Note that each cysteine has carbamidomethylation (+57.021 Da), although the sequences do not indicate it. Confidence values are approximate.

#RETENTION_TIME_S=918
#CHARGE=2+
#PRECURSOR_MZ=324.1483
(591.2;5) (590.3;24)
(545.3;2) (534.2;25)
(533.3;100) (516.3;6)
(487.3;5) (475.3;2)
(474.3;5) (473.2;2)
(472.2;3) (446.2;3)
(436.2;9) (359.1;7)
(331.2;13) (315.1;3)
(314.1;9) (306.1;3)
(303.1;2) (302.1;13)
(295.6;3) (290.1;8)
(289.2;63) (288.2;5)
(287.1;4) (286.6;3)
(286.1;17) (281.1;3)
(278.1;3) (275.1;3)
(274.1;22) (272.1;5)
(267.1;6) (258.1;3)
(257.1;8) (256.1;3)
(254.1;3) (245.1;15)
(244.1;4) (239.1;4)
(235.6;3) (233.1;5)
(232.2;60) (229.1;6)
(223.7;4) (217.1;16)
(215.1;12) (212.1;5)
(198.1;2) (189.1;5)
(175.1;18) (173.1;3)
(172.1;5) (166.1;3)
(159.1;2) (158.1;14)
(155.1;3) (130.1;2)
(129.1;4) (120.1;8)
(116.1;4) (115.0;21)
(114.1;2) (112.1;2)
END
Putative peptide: no confident match

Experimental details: Source species: Homo sapiens. The peptides result from digestion with trypsin. The peptide ions were fragmented by HCD; the mass spectrometer was Orbitrap Fusion Lumos. Fragment tolerance: 0.5 m/z.